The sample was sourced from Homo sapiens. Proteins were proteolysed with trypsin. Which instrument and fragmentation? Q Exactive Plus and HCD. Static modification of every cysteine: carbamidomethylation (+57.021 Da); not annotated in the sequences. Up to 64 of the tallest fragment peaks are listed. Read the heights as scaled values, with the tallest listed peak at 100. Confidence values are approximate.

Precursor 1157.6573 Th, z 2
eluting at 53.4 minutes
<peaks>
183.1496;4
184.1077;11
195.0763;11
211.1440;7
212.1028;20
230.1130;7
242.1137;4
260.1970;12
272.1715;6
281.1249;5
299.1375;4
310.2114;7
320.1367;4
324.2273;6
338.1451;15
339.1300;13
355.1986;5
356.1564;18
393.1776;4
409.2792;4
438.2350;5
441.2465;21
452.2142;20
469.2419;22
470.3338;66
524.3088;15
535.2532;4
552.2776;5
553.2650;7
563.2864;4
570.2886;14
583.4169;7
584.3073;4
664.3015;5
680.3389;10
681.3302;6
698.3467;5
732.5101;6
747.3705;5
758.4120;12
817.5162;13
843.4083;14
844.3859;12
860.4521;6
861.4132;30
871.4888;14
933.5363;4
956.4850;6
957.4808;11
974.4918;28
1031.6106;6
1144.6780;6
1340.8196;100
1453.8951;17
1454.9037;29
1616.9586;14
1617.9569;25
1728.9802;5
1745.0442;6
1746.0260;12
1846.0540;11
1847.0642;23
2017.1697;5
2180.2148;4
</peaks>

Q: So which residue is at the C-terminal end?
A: Lysine, symbol K.

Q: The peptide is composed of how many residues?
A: Length: 21 residues.

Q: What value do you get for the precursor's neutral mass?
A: In daltons, 2313.300, from (m/z − 1.00728) × 2.

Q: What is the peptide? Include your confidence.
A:
1) NPSGLTQYIPVLVDSFLPLLK: 0.99

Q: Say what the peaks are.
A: 1340.8196 y12, 470.3338 y4, 861.4132 b8, 1454.9037 y13+i, 974.4918 b9, 1617.9569 y14+i, 1847.0642 y16+i, 469.2419 b5, 441.2465 a5, 452.2142 b5-NH3, 212.1028 b2, 356.1564 b4, 1453.8951 y13, 338.1451 b4-H2O, 524.3088 int. PVLVD, 843.4083 b8-H2O, 570.2886 b6, 1616.9586 y14, 817.5162 y7, 339.1300 b4-NH3, 260.1970 y2, 844.3859 b8-NH3, 195.0763 b2-NH3, 184.1077 a2, 1846.0540 y16, 957.4808 b9-NH3, 680.3389 b7-H2O, 211.1440 int. IP, 583.4169 y5, 553.2650 b6-NH3, 230.1130 int. TQ, 310.2114 int. IPV, 1745.0442 y15, 324.2273 int. LPL, 1031.6106 y9, 681.3302 b7-NH3, 956.4850 b9-H2O, 552.2776 b6-H2O, 281.1249 b3-H2O, 355.1986 int. PSGL, 698.3467 b7, 584.3073 int. PSGLTQ, 183.1496 int. IP-CO, 409.2792 int. PVLV, 242.1137 int. PSG, 299.1375 b3, 393.1776 int. TQY

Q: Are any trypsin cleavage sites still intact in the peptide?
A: No site was missed.

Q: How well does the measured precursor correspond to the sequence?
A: The calculated m/z equals 1157.6565; accordingly, the error equals +0.7 ppm.

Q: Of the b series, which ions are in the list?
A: b2, b3, b4, b5, b6, b7, b8 and b9.